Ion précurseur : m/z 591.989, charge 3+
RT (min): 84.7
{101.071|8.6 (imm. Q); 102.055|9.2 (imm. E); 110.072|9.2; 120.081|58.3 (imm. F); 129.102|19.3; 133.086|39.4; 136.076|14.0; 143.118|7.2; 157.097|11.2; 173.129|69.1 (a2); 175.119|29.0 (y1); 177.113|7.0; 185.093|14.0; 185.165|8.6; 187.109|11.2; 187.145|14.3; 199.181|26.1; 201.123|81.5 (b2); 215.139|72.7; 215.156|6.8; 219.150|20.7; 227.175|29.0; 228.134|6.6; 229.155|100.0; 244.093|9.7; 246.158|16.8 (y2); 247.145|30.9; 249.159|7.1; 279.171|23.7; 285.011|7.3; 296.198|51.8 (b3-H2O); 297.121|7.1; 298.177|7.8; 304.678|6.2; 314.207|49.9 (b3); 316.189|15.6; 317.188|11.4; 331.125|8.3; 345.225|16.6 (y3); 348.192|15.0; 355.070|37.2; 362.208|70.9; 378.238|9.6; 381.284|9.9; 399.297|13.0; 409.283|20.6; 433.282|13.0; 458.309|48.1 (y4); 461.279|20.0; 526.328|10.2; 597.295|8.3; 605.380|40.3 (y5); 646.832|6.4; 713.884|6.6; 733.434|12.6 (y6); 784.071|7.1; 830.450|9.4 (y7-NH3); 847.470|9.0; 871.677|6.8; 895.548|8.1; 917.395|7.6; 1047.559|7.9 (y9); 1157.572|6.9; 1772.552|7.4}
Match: SLINEGLEANQFLVAR - high
Intensity explained: 38% | Bonds covered: 9 of 15 | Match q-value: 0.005 | Protein: Kinesin motor domain-containing protein (AXG93_4413s1040, A0A176W369) | Species: Marchantia polymorpha | Observed mass: 1772.945 Da

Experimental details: Material from Marchantia polymorpha was analysed. enzyme=trypsin. Fragmentation by HCD; spectra measured on Q Exactive.